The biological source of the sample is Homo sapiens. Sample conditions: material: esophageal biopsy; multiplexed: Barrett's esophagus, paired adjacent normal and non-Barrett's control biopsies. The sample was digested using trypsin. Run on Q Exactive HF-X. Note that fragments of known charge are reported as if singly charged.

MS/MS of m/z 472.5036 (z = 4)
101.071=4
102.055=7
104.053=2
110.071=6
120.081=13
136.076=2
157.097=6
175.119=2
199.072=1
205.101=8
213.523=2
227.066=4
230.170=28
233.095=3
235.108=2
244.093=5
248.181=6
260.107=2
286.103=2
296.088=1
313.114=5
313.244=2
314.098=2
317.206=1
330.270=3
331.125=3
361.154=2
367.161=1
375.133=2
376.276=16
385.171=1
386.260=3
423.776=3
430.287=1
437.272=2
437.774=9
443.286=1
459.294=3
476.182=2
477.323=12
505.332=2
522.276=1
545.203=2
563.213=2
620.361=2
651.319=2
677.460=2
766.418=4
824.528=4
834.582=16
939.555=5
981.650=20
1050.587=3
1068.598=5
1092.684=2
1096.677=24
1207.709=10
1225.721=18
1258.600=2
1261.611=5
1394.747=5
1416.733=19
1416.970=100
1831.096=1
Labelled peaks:
  101.071 immonium Q
  102.055 immonium E
  104.053 immonium M
  120.081 immonium F
  205.101 a2
  230.170 cleaved tag
  233.095 b2
  313.114 internal QDS-H2O
  331.125 internal QDS
  361.154 b3
  375.133 internal MQD
  376.276 y1
  476.182 b4
  477.323 y2
  545.203 b5-H2O
  563.213 b5
  620.361 internal DFK(tmt)
  834.582 y3
  981.650 y4
  1096.677 y5
  1207.709 y6-H2O
  1225.721 y6
Putative peptide: TMQDSVEDFK(tmt)TK(tmt)
Reliability: almost certain
Calculated mass: 1885.9861 Da | Share of listed intensity explained: 46% | Order not shown by the fragments: T1-M2